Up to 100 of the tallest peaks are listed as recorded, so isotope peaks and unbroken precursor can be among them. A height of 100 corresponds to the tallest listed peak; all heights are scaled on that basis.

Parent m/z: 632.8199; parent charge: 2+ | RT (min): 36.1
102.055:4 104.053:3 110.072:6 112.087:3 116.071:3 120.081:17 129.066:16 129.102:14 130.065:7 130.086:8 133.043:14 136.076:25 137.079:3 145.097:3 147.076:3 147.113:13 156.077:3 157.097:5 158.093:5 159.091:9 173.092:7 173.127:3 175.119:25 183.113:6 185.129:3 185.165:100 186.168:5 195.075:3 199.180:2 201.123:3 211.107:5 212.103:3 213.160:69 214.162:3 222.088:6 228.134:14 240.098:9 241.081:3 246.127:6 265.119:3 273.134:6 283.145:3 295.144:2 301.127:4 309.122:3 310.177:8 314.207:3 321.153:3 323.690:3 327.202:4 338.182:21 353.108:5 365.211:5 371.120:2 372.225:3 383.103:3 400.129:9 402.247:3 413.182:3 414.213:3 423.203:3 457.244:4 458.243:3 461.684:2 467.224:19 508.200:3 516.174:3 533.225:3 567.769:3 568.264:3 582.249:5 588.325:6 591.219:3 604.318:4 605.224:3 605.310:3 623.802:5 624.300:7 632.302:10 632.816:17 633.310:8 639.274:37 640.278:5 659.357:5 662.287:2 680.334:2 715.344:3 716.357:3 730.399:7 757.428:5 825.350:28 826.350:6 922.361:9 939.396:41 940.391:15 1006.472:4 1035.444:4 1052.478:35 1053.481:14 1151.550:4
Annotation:
102.055	immonium E
112.087	immonium R-NH3
136.076	immonium Y
137.079	immonium Y 13C
158.093	y1-NH3
159.091	immonium W
175.119	y1
185.165	a2
186.168	a2 13C
213.160	b2
214.162	b2 13C
228.134	internal-IN
273.134	internal-NW-CO
301.127	internal-NW
321.153	y2-NH3
327.202	internal-VIN
338.182	y2
413.182	y6++
414.213	internal-INW
461.684	y7-NH3++
467.224	y3
567.769	y9-NH3++
582.249	y4
624.300	prec-NH3++
632.816	prec++
639.274	y5
640.278	y5 13C
825.350	y6
826.350	y6 13C
922.361	y7-NH3
939.396	y7
1035.444	y8-NH3
1052.478	y8
1053.481	y8 13C
1151.550	y9
ID: IVINWGDEYR
Chance of being right: 0.99
PTMs: none
Molecular formula: C58H85N15O17
Monoisotopic mass: 1263.6248 Da
Error: +0.4 ppm
Cleavage: one end was not made by the enzyme
Order not fixed by the main ion series: none

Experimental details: Taxonomy: Salmo salar. Protein digestion was performed with trypsin. Which instrument and fragmentation? Q Exactive and HCD.